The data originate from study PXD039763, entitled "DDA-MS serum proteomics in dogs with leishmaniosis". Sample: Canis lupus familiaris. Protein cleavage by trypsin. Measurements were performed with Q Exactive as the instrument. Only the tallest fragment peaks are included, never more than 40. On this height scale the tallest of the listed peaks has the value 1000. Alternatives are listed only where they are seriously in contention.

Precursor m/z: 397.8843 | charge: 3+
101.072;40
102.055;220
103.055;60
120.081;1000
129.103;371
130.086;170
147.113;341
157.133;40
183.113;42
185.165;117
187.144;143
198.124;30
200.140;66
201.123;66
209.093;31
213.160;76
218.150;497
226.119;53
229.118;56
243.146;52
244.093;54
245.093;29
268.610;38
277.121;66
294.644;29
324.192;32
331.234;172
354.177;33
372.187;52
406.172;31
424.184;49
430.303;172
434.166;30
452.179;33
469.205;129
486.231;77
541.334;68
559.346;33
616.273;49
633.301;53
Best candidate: KNENFEVIAK
P(correct): 99%
Modifications: none; Chemical formula: C53H86N14O17; Theoretical neutral mass: 1190.6295 Da; Matched intensity: 86%; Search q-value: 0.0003; Protein: Complement C3 (C3, A0A8C0NYP3); Protein's organism: Canis lupus; Stretches of unproven order: K1-N2
Peak labels: [(147.113, "y1"), (218.150, "y2"), (331.234, "y3"), (430.303, "y4"), (559.346, "y5"), (243.146, "b2"), (372.187, "b3"), (486.231, "b4"), (633.301, "b5"), (129.103, "y1-H2O"), (130.086, "y1-NH3"), (200.140, "y2-H2O"), (201.123, "y2-NH3"), (541.334, "y5-H2O"), (226.119, "b2-NH3"), (354.177, "b3-H2O"), (469.205, "b4-NH3"), (616.273, "b5-NH3"), (185.165, "int. VI-CO"), (213.160, "int. VI"), (229.118, "int. EV"), (244.093, "int. NE"), (277.121, "int. FE"), (102.055, "imm. E"), (120.081, "imm. F")]